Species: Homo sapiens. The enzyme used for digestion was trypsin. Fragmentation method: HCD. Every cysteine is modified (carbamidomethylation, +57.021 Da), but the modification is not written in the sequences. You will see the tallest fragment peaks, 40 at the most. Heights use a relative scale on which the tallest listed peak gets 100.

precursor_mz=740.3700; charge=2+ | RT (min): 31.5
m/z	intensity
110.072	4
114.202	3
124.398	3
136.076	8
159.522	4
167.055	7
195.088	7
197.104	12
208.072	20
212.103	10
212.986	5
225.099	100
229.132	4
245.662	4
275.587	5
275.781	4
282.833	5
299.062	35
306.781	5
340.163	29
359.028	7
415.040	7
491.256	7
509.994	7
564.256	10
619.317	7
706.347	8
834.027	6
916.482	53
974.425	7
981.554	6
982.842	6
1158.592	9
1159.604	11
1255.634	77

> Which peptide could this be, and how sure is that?
* SHPNQPLSQTQSR - 99%

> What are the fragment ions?
- 491.26: y4
- 619.32: y5
- 706.35: y6
- 916.48: y8
- 1158.59: y10
- 1255.63: y11
- 225.10: b2
- 564.26: b5
- 197.10: a2
- 212.10: internal-PN
- 340.16: internal-PNQ
- 110.07: immonium H
- 1159.60: y10 isotope